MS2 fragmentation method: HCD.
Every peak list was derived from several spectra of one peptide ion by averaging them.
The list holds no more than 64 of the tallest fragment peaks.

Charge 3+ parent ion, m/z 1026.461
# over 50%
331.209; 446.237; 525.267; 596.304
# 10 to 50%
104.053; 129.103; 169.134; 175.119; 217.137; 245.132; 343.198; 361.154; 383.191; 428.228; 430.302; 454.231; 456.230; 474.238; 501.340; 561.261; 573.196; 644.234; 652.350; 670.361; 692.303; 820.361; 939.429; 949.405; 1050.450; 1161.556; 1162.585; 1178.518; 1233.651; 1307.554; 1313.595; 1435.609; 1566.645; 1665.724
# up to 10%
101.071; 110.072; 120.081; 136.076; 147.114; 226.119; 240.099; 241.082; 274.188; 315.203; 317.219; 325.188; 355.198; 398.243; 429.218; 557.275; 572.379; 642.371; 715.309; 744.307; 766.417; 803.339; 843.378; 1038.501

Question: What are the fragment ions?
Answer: y1 +R at 175.119, y2 +V at 274.188, y3 +G at 331.209, y4 +N[+0.9840] at 446.237, y5 +D at 561.261, y6 +M at 692.303, y7 +Q at 820.361, y8 +E at 949.405, y9 +T at 1050.450, y10 +Q at 1178.518, y11 +E at 1307.554, y12 +Q at 1435.609, y13 +M at 1566.645, y14 +V at 1665.724, b2 +IM at 245.132, b5 +TGA at 474.238, b7 +PV at 670.361, b13 at 1313.595, y4-18 at 428.228, y7-17 at 803.339, b5-18 at 456.230, b7-18 at 652.350, a2 at 217.137, a7 at 642.371, internal GAP at 226.119, internal GAPV at 325.188, internal MTGA at 361.154, internal VPEG at 383.191, internal PEGC[+57.0215]E at 573.196, internal PEGC[+57.0215]EA at 644.234, immonium Q at 101.071, immonium M at 104.053

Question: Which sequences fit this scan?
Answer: IMTGAPVPEGC[+57.0215]EAVVMQEQTEQMDN[+0.9840]GVR
Probability correct: 0.99
Could also be: none

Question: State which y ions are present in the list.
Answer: y1, y2, y3, y4, y5, y6, y7, y8, y9, y10, y11, y12, y13 and y14.